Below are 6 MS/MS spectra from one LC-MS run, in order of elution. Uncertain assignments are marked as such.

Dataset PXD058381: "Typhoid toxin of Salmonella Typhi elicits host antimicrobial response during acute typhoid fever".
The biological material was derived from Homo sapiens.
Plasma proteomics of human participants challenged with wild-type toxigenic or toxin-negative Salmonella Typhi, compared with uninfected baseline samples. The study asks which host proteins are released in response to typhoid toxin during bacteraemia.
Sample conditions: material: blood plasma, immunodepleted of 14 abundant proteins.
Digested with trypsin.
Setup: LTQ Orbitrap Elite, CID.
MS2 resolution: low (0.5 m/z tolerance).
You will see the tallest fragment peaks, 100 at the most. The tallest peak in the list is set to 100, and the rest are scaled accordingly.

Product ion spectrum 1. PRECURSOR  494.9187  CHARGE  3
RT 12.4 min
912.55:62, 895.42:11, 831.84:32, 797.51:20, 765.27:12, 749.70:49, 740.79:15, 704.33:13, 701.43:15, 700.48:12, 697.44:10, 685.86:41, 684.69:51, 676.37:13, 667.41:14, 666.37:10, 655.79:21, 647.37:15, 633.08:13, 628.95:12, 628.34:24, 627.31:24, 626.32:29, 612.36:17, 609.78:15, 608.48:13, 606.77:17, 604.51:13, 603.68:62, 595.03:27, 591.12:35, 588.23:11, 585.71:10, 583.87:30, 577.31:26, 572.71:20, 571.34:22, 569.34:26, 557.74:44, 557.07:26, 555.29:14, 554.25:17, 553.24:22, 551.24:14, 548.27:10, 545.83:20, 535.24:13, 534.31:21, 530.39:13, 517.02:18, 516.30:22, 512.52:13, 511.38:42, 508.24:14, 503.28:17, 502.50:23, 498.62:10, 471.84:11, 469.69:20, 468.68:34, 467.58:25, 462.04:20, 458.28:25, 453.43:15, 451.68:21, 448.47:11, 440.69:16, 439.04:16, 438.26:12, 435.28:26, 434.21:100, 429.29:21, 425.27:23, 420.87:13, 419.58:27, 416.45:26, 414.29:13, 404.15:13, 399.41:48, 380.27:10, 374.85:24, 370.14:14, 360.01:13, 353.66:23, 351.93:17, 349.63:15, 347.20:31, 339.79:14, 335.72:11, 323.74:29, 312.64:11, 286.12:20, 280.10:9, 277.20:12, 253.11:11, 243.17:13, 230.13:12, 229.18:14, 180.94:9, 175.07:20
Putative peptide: (fo)-TLRVQGNDHSATR [75%] or T(fo)LRVQGNDHSATR [5%]
Annotated peaks, taking the likeliest candidate:
| m/z | ion |
|---|---|
| 434.21 | y4 |
| 912.55 | b8 |
| 399.41 | b7^2 or b3 |
| 347.20 | y3 |
| 626.32 | b5 |
| 435.28 | y4 isotope |
| 571.34 | y5 |
| 429.29 | y8^2 |
| 797.51 | b7 |
| 175.07 | y1 |
| 243.17 | b2 |

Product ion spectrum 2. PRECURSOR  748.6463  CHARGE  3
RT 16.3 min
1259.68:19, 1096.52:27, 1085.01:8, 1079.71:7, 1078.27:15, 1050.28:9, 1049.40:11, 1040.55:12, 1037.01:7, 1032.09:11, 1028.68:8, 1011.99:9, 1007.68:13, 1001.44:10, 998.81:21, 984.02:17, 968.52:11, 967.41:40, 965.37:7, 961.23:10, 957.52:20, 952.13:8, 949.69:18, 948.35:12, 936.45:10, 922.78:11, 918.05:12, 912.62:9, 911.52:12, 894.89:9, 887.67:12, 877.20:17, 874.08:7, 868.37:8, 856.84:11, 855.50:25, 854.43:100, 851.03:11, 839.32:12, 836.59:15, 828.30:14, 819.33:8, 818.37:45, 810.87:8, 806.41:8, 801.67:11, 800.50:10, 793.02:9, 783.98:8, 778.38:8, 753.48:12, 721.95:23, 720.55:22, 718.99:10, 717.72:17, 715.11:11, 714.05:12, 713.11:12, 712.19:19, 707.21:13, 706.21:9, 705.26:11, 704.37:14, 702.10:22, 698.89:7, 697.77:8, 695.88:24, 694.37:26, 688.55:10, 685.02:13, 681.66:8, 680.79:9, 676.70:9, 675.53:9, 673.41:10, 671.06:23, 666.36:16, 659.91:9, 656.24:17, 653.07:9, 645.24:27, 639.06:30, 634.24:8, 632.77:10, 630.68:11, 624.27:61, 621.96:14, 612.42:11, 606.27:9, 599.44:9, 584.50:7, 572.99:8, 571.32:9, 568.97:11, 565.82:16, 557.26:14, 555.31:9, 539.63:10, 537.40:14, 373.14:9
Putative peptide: ETTC(cam)S(-h2o)KESNEELTESC(cam)ETK [25%] or ETTC(cam)SKE(-h2o)SNEELTESC(cam)ETK [25%] or ETTC(cam)SKES(-h2o)NEELTESC(cam)ETK [15%] or ETT(-h2o)C(cam)SKESNEELTESC(cam)ETK [10%]
Annotated peaks, taking the likeliest candidate:
| m/z | ion |
|---|---|
| 854.43 | y7 |
| 624.27 | y5 |
| 818.37 | b7 |
| 967.41 | y8 |
| 1096.52 | y9 |
| 855.50 | y7 isotope |
| 695.88 | b12^2 |
| 877.20 | y15^2 |
| 537.40 | y4 |
| 1007.68 | y17^2 |
| 753.48 | y6 |
| 968.52 | y8 isotope |
| 1001.44 | b9-H2O |
| 606.27 | y5-H2O |
| 810.87 | b14^2 |
| 778.38 | y13^2 |
| 819.33 | b7 isotope |

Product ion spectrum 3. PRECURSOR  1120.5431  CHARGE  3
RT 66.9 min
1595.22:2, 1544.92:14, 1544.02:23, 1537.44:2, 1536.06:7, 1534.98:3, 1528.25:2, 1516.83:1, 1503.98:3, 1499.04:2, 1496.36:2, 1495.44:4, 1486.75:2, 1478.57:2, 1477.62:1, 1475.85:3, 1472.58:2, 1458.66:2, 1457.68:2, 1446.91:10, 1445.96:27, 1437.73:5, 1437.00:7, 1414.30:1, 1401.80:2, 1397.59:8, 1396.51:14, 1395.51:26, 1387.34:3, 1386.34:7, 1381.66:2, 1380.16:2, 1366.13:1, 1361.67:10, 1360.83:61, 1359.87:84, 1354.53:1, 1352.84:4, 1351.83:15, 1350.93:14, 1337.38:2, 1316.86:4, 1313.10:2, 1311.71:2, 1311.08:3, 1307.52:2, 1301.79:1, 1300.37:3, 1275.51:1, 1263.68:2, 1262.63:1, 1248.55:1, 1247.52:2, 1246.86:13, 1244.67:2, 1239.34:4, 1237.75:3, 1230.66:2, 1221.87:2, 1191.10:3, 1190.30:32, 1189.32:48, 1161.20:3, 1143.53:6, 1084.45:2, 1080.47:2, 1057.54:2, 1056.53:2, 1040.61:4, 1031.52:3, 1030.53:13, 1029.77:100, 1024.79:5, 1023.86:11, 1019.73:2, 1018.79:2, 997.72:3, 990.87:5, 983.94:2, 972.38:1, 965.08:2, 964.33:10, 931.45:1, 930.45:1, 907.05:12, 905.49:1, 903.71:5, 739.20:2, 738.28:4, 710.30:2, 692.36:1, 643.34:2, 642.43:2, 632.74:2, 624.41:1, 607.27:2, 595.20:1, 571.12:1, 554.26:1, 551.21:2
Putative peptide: C(cam)LPVTAPENGKIVSSAMEPDREYHFGQ(deam)AVR [45%] or C(cam)LPVTAPENGKIVSSAMEPDR(cit)EYHFGQAVR [35%]
Annotated peaks, taking the likeliest candidate:
| m/z | ion |
|---|---|
| 1029.77 | y28^3 or b28^3 |
| 1359.87 | y24^2 |
| 1189.32 | y21^2 |
| 1445.96 | y26^2 |
| 1395.51 | y25^2 |
| 1544.02 | y28^2 or b28^2 |
| 1351.83 | a13 |
| 1350.93 | y24-H2O^2 |
| 1246.86 | y22^2 |
| 907.05 | y24^3 |
| 964.33 | y26^3 or b9-H2O |
| 990.87 | y17^2 |
| 1495.44 | y27^2 |
| 1161.20 | y20^2 |
| 1475.85 | y12 |
| 1311.08 | y23^2 |
| 1458.66 | y12-NH3 |
| 642.43 | b6 |

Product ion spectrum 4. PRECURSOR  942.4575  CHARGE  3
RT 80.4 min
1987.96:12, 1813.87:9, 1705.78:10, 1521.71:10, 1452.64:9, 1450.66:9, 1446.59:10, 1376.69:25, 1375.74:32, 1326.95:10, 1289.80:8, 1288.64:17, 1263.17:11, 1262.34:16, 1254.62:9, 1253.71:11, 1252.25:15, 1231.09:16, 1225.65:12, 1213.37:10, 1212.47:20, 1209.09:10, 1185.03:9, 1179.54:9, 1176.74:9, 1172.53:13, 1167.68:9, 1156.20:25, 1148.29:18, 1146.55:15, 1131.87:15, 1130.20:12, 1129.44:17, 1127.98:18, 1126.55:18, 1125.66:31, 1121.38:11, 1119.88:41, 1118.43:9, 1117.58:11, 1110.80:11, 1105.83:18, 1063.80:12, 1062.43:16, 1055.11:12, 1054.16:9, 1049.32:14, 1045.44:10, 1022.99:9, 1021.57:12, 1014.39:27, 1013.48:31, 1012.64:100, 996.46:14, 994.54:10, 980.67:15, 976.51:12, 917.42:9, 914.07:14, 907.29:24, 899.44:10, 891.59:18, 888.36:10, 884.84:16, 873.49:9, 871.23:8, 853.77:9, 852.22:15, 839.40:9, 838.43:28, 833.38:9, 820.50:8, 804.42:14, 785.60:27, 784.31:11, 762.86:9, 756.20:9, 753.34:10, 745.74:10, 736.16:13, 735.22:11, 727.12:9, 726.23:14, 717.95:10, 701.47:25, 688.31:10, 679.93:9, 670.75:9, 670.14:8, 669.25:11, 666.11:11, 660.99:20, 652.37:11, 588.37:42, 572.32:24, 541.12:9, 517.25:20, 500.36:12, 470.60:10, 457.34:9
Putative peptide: NWRDPDQTD(-h2o)GLGLSYLSSHIANVER [75%] or NWRDPDQT(-h2o)DGLGLSYLSSHIANVER [10%]
Annotated peaks, taking the likeliest candidate:
| m/z | ion |
|---|---|
| 1012.64 | y9 |
| 588.37 | y5 |
| 1119.88 | b20^2 |
| 1375.74 | y12 |
| 1125.66 | y10 |
| 838.43 | y7 |
| 701.47 | y6 |
| 1376.69 | y12 isotope |
| 907.29 | y17^2 or b16^2 |
| 572.32 | b4 |
| 517.25 | y4 |
| 1126.55 | y10 isotope |
| 1288.64 | y11 |
| 726.23 | b13^2 |
| 996.46 | b8-NH3 |
| 1021.57 | y19^2 |
| 1987.96 | b18 |
| 669.25 | b12^2 or b5 |
| 652.37 | b5-NH3 |
| 784.31 | b6 |
| 688.31 | y12^2 |
| 994.54 | b18^2 or y9-H2O |
| 1450.66 | b13 |
| 457.34 | b3 |
| 1813.87 | b16 |
| 1185.03 | y22^2 |
| 839.40 | y7 isotope |
| 1054.16 | b19-H2O^2 |
| 1289.80 | y11 isotope |
| 820.50 | y7-H2O |

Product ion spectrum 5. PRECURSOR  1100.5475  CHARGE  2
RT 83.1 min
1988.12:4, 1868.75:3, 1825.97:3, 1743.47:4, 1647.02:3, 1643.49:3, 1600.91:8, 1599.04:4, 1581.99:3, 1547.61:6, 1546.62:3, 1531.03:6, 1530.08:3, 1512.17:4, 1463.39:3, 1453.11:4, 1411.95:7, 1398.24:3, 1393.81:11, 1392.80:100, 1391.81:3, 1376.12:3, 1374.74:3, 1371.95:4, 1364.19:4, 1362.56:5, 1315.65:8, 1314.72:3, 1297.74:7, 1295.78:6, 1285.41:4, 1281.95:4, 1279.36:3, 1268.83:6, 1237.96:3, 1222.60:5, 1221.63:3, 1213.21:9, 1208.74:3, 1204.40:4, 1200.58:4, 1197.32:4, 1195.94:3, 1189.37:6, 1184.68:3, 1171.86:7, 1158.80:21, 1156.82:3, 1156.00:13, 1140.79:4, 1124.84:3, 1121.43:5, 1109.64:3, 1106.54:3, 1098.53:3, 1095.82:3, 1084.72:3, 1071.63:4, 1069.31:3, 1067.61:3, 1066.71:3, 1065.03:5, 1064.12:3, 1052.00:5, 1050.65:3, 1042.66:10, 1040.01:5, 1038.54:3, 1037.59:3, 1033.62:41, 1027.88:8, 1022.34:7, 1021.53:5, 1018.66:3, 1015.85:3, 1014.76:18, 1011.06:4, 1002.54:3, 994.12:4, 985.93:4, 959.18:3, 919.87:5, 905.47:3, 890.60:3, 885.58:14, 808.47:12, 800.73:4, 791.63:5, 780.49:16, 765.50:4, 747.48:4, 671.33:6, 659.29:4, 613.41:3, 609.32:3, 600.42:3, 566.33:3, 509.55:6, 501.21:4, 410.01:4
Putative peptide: (fo)-VVGGC(cam)VAHPHSWPWQVSLR [85%]
Theoretical neutral mass: 2199.0796 Da
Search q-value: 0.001
Annotated peaks:
| m/z | ion |
|---|---|
| 1392.80 | y11 |
| 1158.80 | y9 |
| 780.49 | a8 |
| 885.58 | y7 |
| 808.47 | b8 |
| 1393.81 | y11 isotope |
| 1042.66 | b10 |
| 1315.65 | b12 |
| 1600.91 | y13 |
| 1297.74 | b12-H2O |
| 1295.78 | y10 |
| 671.33 | b7 |
| 501.21 | b5 |
| 1071.63 | y8 |
| 765.50 | y12^2 |
| 600.42 | b6 |
| 1374.74 | y11-H2O |
| 905.47 | b9 |
| 1825.97 | b16 |

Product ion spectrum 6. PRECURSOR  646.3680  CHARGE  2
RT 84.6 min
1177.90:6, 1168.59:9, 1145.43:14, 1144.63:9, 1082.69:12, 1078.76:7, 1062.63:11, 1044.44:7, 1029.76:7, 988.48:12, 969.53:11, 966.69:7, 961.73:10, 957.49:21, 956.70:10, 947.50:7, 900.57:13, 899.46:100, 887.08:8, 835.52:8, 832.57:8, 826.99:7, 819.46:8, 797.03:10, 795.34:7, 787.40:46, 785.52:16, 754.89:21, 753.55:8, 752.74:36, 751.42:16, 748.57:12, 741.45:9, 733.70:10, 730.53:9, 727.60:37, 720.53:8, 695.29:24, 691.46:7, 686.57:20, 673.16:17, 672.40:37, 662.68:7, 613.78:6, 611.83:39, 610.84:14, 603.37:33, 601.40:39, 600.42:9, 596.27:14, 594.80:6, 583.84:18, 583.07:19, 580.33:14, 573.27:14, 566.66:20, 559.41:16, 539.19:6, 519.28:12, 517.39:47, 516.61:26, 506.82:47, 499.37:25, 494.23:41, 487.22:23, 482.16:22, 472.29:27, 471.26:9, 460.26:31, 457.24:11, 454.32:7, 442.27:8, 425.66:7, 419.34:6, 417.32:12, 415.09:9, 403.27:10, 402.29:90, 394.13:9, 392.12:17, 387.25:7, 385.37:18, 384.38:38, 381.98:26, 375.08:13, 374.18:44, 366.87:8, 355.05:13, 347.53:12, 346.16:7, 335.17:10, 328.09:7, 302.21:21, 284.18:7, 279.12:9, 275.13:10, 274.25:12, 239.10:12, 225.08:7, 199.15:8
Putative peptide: no confident match